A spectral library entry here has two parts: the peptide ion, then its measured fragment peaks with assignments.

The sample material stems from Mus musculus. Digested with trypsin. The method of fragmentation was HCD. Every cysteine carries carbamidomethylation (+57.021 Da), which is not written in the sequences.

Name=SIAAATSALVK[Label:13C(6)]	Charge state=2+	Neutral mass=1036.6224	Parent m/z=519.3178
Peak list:
• 101.071	27
• 102.055	110
• 104.053	49
• 110.072	102
• 115.051	24
• 115.087	51 (int(AA-CO))
• 120.081	148
• 127.087	62
• 128.107	39
• 129.102	69
• 130.050	37
• 135.122	62 (y_1-H2O+)
• 136.076	58
• 136.107	24 (y_1-NH3+)
• 141.066	28 (int(SA-H2O))
• 143.082	57 (int(AA))
• 153.133	42 (y_1+)
• 155.082	102 (int(AT-H2O))
• 158.093	26
• 159.077	48 (int(SA))
• 169.061	29
• 170.045	23
• 173.092	23 (int(AT))
• 173.129	999 (a_2+)
• 175.090	22
• 175.119	44
• 186.087	53
• 187.071	45
• 197.129	32
• 201.123	314 (b_2+)
• 226.155	27
• 232.140	46
• 244.093	27
• 249.123	117
• 252.201	35 (y_2+)
• 254.150	68 (b_3-H2O+)
• 259.093	21
• 260.197	32
• 272.160	139 (b_3+)
• 277.118	169
• 305.576	29
• 343.198	22 (b_4+)
• 365.286	39 (y_3+)
• 402.198	23
• 406.161	57
• 436.324	23 (y_4+)
• 444.246	27
• 455.226	39
• 473.236	36
• 496.235	21
• 515.281	32 (b_6+)
• 523.354	36 (y_5+)
• 568.310	39
• 586.321	34
• 624.404	77 (y_6+)
• 634.330	38
• 635.334	89
• 695.440	119 (y_7+)
• 766.476	106 (y_8+)
• 782.405	29
• 783.404	55
• 812.373	23
• 837.514	294 (y_9+)
• 923.483	23
Reliability: firm, 99%

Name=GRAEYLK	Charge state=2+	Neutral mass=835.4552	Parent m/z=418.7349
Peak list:
• 110.072	90
• 112.087	11 (immonium R-NH3)
• 117.169	15
• 120.081	12
• 127.086	14
• 129.102	599 (y_1-H2O+)
• 130.086	696 (y_1-NH3+)
• 130.092	19
• 134.504	10
• 135.122	61
• 136.070	10
• 136.076	294 (immonium Y)
• 147.113	701 (y_1+)
• 147.120	18
• 155.081	13
• 155.991	10
• 175.119	53
• 197.103	69 (b_2-NH3+)
• 201.086	13 (int(AE))
• 213.648	57
• 214.129	49 (b_2+)
• 242.185	13 (y_2-H2O+)
• 253.092	14
• 260.196	99 (y_2+)
• 266.629	11
• 268.139	13 (b_3-NH3+)
• 272.171	18
• 275.143	158
• 289.139	27 (b_5++)
• 305.565	67
• 310.174	49
• 318.687	42
• 331.683	17
• 353.688	12
• 362.203	93
• 364.148	14 (int(AEY))
• 369.184	13
• 386.214	67 (a_4+)
• 397.182	15 (b_4-NH3+)
• 407.709	14
• 409.736	36
• 410.232	17
• 414.178	15
• 414.209	619 (b_4+)
• 423.258	37 (y_3+)
• 451.227	11
• 482.274	48
• 499.310	11
• 532.249	15
• 549.278	223 (a_5+)
• 560.246	29 (b_5-NH3+)
• 561.281	14
• 576.286	47
• 577.273	999 (b_5+)
• 623.337	47 (y_5+)
• 662.362	610 (a_6+)
• 663.308	10
• 690.357	470 (b_6+)
• 707.383	53
• 708.368	99
• 709.362	11
Reliability: good, 90%